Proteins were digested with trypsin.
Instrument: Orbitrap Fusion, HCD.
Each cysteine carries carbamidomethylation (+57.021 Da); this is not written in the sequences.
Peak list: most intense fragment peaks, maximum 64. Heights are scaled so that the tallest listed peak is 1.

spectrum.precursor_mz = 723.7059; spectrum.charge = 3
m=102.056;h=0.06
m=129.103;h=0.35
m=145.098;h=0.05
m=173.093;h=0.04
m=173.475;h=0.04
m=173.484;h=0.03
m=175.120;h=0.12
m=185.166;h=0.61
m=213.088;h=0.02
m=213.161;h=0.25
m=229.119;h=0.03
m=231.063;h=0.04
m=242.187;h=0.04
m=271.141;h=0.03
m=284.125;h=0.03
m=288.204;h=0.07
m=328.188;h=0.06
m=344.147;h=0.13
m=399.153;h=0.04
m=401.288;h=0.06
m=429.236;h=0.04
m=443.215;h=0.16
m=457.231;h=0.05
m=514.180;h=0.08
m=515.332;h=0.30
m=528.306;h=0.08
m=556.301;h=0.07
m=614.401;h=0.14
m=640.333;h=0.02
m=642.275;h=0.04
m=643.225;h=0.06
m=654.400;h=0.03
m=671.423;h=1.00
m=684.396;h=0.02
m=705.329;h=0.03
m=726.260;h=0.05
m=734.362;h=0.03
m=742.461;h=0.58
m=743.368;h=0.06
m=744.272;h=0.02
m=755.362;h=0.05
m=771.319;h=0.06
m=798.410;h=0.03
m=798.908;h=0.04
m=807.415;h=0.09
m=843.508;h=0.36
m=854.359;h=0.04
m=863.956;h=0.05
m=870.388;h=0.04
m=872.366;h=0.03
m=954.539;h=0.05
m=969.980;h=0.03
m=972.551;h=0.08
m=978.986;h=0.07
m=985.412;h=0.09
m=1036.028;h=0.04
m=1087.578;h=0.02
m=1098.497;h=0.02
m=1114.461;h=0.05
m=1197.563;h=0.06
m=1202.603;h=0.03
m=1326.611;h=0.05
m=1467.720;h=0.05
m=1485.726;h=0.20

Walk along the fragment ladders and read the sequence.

The precursor at m/z 723.7059, charge 3+, has a neutral mass of 2168.096 Da.

y-ion series, C-terminus onward, starting at 19.018 (water plus a proton):
y1 175.120: +156.102 = R
y2 288.204: +113.084 = L/I
y3 401.288: +113.084 = L/I
y4 515.332: +114.044 = N
y5 614.401: +99.069 = V
y6 671.423: +57.022 = G
y7 742.461: +71.038 = A
y8 843.508: +101.047 = T
y9 972.551: +129.043 = E
y10 1087.578: +115.027 = D
y11 1202.603: +115.025 = D
y ion 1485.726: +283.123 = a mass that would fit P + W
From the final y ion to the full peptide (MH+): 683.38 = an unassigned stretch

Reading the b ions from the N-terminus, with a proton (1.007) as the start:
b2 213.161: +212.154 = a mass that would fit L/I + V
b3 328.188: +115.027 = D
b4 443.215: +115.027 = D
b5 556.301: +113.086 = L/I
b6 684.396: +128.095 = K
b ion 1197.563: +513.167 = an unassigned stretch
b ion 1326.611: +129.048 = E

Reading, N- to C-terminus: (212.154 Da)DDLK(283.123 Da)DDETAGVNLLR (unresolved stretches are given as masses). L = Leu or Ile.

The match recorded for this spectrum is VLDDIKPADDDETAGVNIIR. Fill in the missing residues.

VL weighs 212.152, for the gap of 212.154.
PAD weighs 283.117, for the gap of 283.123.
Peptide mass: 2168.096 Da (calculated).

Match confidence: 99%
Fragment assignments:
671.423	y6
185.166	a2
742.461	y7
843.508	y8
515.332	y4
213.161	b2
1485.726	y14
443.215	b4
614.401	y5
344.147	int LDD
175.120	y1
807.415	y15^2+
528.306	a5
972.551	y9
514.180	int PADDD
288.204	y2
978.986	y18^2+
556.301	b5
1197.563	b11
102.056	imm. E
643.225	int PADDDE
743.368	y14^2+
328.188	b3
401.288	y3
145.098	int TA-28
457.231	int LDDI
1326.611	b12
863.956	y16^2+
954.539	y9-18
1467.720	y14-18
231.063	int DD
242.187	int IK
798.908	y15-18^2+ 13C
399.153	int PADD
173.093	int TA
969.980	y18-18^2+
798.410	y15-18^2+
229.119	int LD
705.329	b13-18^2+
271.141	int GVN
734.362	y14-18^2+
1202.603	y11
284.125	int PAD
654.400	y6-17
684.396	b6
1087.578	y10